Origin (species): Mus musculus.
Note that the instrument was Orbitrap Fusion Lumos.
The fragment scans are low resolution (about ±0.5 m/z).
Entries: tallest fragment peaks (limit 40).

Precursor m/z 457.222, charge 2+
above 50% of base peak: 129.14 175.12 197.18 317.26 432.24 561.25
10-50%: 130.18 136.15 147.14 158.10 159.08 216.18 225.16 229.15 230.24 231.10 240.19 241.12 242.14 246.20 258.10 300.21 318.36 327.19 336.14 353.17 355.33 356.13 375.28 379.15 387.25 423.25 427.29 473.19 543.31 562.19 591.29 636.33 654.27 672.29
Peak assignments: y1+ (175.12), y2+ (246.20), y3+ (317.26), y4+ (432.24), y5+ (561.25), b2+ (225.16), b3+ (353.17), y1-NH3+ (158.10), y2-NH3+ (229.15), y3-NH3+ (300.21), y5-H2O+ (543.31), y6-NH3+ (672.29), b3-NH3+ (336.14), a2+ (197.18), y5+ iso1 (562.19)
Plausible peptides:
- (-17.03)-QLQEDAAR, confident
PTMs: ammonia loss on the N-terminus; Chemical formula: C37H60N12O15; Monoisotopic mass: 912.4301 Da; Backbone bonds with an ion: 6 of 7; From protein: Spectrin beta chain, non-erythrocytic 1 (Sptbn1, Q62261); Species: Mus musculus